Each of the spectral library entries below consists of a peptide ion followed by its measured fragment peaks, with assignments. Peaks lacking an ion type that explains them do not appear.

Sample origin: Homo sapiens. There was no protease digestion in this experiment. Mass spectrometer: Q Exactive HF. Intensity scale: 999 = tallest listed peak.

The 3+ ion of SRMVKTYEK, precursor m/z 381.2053
84.045	138	E-H2O immonium
84.081	862	K-NH3 immonium
104.053	103	M immonium
129.103	999	y1-H2O
130.087	250	y1-NH3
136.076	292	Y immonium
147.113	223	y1
227.114	137	b2-NH3
244.141	249	b2
258.145	222	y2-H2O
276.155	163	y2
343.196	73	b6-H2O^2
347.187	87	a3
352.200	116	b6^2
375.181	385	b3
439.219	240	y3
446.254	494	a4
474.249	396	b4
540.267	400	y4
602.345	321	b5
685.381	31	b6-H2O
1141.607	435	prec
Estimated confidence: 99%

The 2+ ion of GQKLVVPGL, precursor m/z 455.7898
70.066	775	P immonium
72.082	171	V immonium
84.082	169	K-NH3 immonium
86.097	311	L/I immonium
132.102	120	y1
155.082	271	internal PG
186.088	42	b2
189.124	37	y2
286.176	999	y3
385.247	62	y4
409.256	37	b4-H2O
427.266	132	b4
440.323	176	internal KLVV
526.334	254	b5
625.403	314	b6
Estimated confidence: 99%

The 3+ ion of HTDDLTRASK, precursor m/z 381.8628
84.081	650	K-NH3 immonium
86.097	431	L/I immonium
88.040	67	D immonium
110.072	999	H immonium
129.102	418	y1-H2O
130.087	130	y1-NH3
147.113	81	y1
221.104	125	b2-H2O
239.114	88	b2
375.859	137	prec-H2O^3
451.158	36	b4-H2O
469.168	207	b4
490.234	77	b9-H2O^2
499.239	128	b9^2
503.761	88	y9^2
545.305	83	y5-NH3
562.331	164	y5
675.415	210	y6
790.441	119	y7
1143.574	526	prec
Estimated confidence: 99%

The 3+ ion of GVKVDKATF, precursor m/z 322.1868
72.082	313	V immonium
74.061	45	T immonium
84.082	301	K-NH3 immonium
88.040	33	D immonium
120.081	430	F immonium
129.103	999	a2
157.097	47	b2
166.087	110	y1
200.140	13	internal KA
244.129	34	internal DK
267.134	36	y2
315.166	17	internal DKA
343.198	56	internal KVD
384.260	13	b4
404.732	58	y7^2
414.236	19	internal VDKA
416.214	11	internal DKAT
466.266	12	y4
581.291	16	y5
680.362	18	y6
791.434	93	y7-NH3
Estimated confidence: 99%

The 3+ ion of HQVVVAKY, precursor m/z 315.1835
72.082	999	V immonium
84.082	159	K-NH3 immonium
249.099	72	b2-NH3
266.125	296	b2
310.177	206	y2
347.183	419	b3-H2O
365.194	465	b3
381.215	102	y3
464.263	92	b4
480.284	80	y4
Estimated confidence: 99%

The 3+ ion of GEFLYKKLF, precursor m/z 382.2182
84.045	80	E-H2O immonium
86.097	486	L/I immonium
102.055	136	E immonium
120.081	999	F immonium
136.076	47	Y immonium
159.077	344	a2
166.086	83	y1
187.071	164	b2
261.160	87	y2-H2O
349.716	92	y5^2
406.259	86	y6^2
479.790	82	y7^2
535.357	66	y4
698.424	110	y5
Estimated confidence: 99%